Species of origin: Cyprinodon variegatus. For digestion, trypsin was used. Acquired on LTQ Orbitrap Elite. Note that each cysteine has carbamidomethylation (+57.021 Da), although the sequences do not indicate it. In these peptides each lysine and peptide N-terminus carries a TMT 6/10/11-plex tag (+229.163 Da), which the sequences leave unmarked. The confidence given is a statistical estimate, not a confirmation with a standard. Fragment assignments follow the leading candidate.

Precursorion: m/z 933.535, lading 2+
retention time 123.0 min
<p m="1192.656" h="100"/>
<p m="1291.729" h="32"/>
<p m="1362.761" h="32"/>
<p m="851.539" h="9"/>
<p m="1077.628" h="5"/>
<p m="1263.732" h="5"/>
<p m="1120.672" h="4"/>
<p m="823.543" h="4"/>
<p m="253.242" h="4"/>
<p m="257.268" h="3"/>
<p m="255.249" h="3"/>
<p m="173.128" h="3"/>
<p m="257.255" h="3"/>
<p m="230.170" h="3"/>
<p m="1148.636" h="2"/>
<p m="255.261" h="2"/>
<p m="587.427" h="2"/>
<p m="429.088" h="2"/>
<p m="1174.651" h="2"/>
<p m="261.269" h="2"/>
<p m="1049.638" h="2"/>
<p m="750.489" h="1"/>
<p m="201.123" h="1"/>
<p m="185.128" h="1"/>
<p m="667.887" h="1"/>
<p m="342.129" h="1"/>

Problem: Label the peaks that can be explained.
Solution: 185.128 is int. AI | 201.123 is y2-H2O | 230.170 is tag ion | 342.129 is int. PED | 587.427 is b1 | 750.489 is b2 | 823.543 is a3 | 851.539 is b3 | 1049.638 is a5 | 1077.628 is b5 | 1174.651 is b6-H2O | 1192.656 is b6 | 1263.732 is a7 | 1291.729 is b7 | 1362.761 is b8

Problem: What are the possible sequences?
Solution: KYTPEDVAIATVT (99%)

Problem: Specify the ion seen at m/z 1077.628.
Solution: m/z 1077.628 represents b5, namely the first 5 residues (KYTPE), charge 1+.

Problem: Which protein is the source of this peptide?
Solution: Fructose-bisphosphate aldolase (A0A3Q2EIU3), residues 244 to 256; number of other genes with the same peptide: 1.

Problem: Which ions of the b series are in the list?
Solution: b1, b2, b3, b5, b6, b7 and b8.